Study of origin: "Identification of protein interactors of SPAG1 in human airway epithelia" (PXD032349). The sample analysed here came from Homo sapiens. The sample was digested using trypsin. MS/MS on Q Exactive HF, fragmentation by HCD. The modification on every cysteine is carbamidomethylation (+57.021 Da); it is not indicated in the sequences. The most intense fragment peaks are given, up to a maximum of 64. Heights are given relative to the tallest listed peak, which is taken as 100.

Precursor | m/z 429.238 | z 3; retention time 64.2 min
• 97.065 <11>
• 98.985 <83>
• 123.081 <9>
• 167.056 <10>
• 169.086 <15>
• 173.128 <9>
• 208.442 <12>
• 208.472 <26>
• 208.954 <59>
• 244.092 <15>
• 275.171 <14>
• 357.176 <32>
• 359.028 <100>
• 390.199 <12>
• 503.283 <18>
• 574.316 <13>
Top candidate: NEILEIALDQK
Probability: 99%
Chemical formula: C56H96N14O20
Bonds covered: 6 of 10
Protein: Intraflagellar transport protein 80 homolog (IFT80, Q9P2H3)
Residues: 461-471
Taxon: Homo sapiens
Observed mass: 1284.692 Da
Identified fragments: 275.171 (y_2), 390.199 (y_3), 503.283 (y_4), 574.316 (y_5), 244.092 (b_2), 357.176 (b_3)